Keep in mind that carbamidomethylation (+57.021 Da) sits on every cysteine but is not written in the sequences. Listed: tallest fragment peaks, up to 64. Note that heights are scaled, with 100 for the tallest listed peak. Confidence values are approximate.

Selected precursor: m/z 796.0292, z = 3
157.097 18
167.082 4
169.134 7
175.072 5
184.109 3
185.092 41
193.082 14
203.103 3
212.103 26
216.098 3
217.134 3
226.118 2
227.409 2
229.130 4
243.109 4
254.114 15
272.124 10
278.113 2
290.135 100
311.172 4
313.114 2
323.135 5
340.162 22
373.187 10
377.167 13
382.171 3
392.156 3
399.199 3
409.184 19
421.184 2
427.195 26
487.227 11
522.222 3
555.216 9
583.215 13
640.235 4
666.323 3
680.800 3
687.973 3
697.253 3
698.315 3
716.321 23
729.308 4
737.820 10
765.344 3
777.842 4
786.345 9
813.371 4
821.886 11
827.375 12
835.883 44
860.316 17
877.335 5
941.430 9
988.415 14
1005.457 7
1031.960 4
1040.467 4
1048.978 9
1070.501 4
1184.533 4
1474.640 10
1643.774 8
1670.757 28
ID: GTDDGHGGYKPFQNPVPNQSPSS, secure
Modified residues: none; Calculated monoisotopic mass: 2385.0622 Da; Bonds covered: 13 of 22; Source protein: Interleukin-4 receptor subunit alpha (Il4r, P16382); Protein's organism: Mus musculus; Observed mass: 2385.066 Da; Order taken from the database: G1-H6, P11-Q13, P17-N18
Marked peaks:
m/z 193.082: y2
m/z 290.135: y3
m/z 377.167: y4
m/z 716.321: y7
m/z 583.215: b6
m/z 640.235: b7
m/z 697.253: b8
m/z 860.316: b9
m/z 988.415: b10
m/z 680.800: b13^2+
m/z 1474.640: b14
m/z 737.820: b14^2+
m/z 786.345: b15^2+
m/z 1670.757: b16
m/z 835.883: b16^2+
m/z 941.430: b18^2+
m/z 1005.457: b19^2+
m/z 1048.978: b20^2+
m/z 175.072: y2-H2O
m/z 272.124: y3-H2O
m/z 698.315: y7-H2O
m/z 729.308: b14-NH3^2+
m/z 777.842: b15-NH3^2+
m/z 827.375: b16-NH3^2+
m/z 1040.467: b20-NH3^2+
m/z 555.216: a6
m/z 157.097: internal-SP-CO
m/z 167.082: internal-SP-H2O
m/z 184.109: internal-NP-CO
m/z 185.092: internal-SP
m/z 212.103: internal-NP
m/z 216.098: internal-QS
m/z 243.109: internal-QN
m/z 278.113: internal-GGY
m/z 311.172: internal-NPV
m/z 340.162: internal-QNP
m/z 373.187: internal-PFQ
m/z 427.195: internal-PNQS
m/z 487.227: internal-PFQN

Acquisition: Was there a digestion step? No, the peptides were measured without protease treatment. Acquired on Q Exactive.